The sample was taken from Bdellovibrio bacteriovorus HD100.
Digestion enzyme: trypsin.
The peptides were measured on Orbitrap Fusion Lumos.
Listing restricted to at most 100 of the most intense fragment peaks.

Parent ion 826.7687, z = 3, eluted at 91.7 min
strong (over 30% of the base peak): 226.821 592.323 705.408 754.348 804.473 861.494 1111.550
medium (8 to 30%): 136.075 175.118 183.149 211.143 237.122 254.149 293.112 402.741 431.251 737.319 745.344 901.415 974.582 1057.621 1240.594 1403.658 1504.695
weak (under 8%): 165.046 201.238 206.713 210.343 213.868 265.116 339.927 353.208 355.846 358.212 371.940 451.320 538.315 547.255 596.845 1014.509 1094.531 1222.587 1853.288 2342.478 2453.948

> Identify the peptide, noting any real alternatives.
(tmtpro)-GTELVGLTYEPLFPYFGDR 99%

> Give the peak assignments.
136.08 is immonium Y; 175.12 is y(1); 183.15 is int PL-CO; 211.14 is int PL; 237.12 is int TY-CO; 265.12 is int TY; 293.11 is int YE; 358.21 is int PLF; 592.32 is b(3); 705.41 is b(4); 737.32 is y(6)-NH3; 754.35 is y(6); 804.47 is b(5); 861.49 is b(6); 901.42 is y(7); 974.58 is b(7); 1014.51 is y(8); 1057.62 is b(8)-H2O; 1094.53 is y(9)-NH3; 1111.55 is y(9); 1222.59 is y(10)-H2O; 1240.59 is y(10); 1403.66 is y(11); 1504.70 is y(12)

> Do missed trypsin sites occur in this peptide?
Missed cleavages: none.

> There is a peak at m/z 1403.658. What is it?
The peak at m/z 1403.658 is y(11): the last 11 residues (YEPLFPYFGDR), charge 1+.

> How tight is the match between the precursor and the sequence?
From the calculated m/z, 826.7674, an error of +1.6 ppm follows.

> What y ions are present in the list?
y1, y6, y7, y8, y9, y10, y11 and y12.